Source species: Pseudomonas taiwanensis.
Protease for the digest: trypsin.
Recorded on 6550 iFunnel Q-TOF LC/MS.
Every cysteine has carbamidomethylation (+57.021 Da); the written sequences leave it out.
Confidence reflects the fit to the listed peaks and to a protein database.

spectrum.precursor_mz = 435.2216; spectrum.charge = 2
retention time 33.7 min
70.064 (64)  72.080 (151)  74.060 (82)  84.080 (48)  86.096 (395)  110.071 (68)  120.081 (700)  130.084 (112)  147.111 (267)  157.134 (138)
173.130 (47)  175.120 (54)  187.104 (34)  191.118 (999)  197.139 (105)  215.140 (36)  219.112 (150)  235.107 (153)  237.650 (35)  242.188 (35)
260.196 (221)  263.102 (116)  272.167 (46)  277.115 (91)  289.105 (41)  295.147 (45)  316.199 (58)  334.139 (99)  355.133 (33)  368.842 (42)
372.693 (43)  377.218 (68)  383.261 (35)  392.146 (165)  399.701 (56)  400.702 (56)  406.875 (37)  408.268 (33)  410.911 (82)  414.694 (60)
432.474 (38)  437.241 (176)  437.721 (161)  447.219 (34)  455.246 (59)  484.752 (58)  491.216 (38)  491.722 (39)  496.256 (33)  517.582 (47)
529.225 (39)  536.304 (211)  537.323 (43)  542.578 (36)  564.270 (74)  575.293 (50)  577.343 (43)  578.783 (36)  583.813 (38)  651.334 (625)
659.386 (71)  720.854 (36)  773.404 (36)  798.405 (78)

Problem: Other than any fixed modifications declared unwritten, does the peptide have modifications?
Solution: No, nothing to report.

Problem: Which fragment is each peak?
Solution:
a(2): 191.118
imm F: 120.081
y(5): 651.334
imm L/I: 86.096
y(1): 147.111
y(2): 260.196
y(4): 536.304
int DFE: 392.146
int FD-28: 235.107
b(2): 219.112
int FD: 263.102
y(1)-17: 130.084
b(3): 334.139
int FE: 277.115
y(6): 798.405
y(6)(2+): 399.701
imm K-17: 84.080

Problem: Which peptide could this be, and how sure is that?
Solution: AFDFEIK
Conf.: strong, 95%

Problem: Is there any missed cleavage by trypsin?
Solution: The peptide contains none.